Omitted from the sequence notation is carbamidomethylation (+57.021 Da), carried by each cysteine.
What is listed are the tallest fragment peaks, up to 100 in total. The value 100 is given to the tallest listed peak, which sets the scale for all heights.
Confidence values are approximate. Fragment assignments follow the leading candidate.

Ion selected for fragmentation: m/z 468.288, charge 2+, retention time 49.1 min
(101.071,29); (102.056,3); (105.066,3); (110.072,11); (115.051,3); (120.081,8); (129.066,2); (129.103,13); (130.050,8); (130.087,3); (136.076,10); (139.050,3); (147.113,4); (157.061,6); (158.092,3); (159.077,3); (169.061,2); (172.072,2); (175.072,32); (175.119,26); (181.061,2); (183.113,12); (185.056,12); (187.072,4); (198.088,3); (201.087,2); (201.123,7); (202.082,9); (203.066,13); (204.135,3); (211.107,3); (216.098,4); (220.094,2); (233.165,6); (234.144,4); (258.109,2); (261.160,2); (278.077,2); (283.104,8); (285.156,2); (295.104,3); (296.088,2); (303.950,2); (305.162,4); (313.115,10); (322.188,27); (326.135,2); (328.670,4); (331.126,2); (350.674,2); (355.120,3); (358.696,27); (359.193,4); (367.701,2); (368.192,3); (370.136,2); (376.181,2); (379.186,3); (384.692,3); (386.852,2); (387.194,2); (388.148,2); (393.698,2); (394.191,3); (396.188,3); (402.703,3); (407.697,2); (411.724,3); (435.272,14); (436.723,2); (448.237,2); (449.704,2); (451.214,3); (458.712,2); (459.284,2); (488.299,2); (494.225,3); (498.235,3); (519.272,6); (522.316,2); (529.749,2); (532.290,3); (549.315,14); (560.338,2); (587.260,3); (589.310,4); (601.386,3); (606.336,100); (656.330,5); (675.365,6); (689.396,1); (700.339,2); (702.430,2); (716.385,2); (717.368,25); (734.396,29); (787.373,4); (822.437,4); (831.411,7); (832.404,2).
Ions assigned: no ion series assigned
First choice: no reliable match
Neutral mass: 934.561 Da
Part of the spectrum fits: DSQGNLFR/2 at m/z 468.73, with y1+ 175.119, b2+ 203.066, y2+ 322.188, b3+ 331.126, b4+ 388.148, y3+ 435.272, y4+ 549.315, y5+ 606.336, y6+ 734.396

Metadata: The origin of the sample is Mus musculus. The sample: genotype: wild type; health: healthy. Protease: trypsin. The measurements used Q Exactive HF-X as the mass spectrometer and HCD for fragmentation.